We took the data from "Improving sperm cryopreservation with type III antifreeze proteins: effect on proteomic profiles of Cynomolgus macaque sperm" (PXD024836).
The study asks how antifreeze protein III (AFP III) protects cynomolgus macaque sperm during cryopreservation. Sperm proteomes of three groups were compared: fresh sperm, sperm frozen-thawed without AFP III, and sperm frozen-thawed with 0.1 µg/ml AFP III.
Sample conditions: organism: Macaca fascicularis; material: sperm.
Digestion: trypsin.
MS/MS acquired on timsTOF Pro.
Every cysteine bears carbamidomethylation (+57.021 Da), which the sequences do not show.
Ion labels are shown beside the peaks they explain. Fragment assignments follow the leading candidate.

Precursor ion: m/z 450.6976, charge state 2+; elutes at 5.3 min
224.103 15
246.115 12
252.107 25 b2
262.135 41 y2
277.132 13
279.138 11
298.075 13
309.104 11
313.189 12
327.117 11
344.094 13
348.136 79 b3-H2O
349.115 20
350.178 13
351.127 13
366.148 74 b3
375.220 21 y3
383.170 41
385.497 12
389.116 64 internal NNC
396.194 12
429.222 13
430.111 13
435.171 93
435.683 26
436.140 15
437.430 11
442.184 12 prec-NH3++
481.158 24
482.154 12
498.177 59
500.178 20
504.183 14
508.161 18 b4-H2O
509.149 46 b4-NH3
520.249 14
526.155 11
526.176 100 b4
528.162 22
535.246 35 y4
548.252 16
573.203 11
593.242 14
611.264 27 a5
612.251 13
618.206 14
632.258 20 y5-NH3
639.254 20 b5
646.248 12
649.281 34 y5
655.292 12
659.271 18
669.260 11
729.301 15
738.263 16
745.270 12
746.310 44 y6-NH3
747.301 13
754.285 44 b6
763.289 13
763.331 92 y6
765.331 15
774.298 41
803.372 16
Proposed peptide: HNNCLDK 0.99
Elemental formula: C35H57N13O13S
Theoretical neutral mass: 899.3920 Da
Explained intensity: 49%
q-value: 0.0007
Cleavage: one end was not made by the enzyme
Order not shown by the fragments: none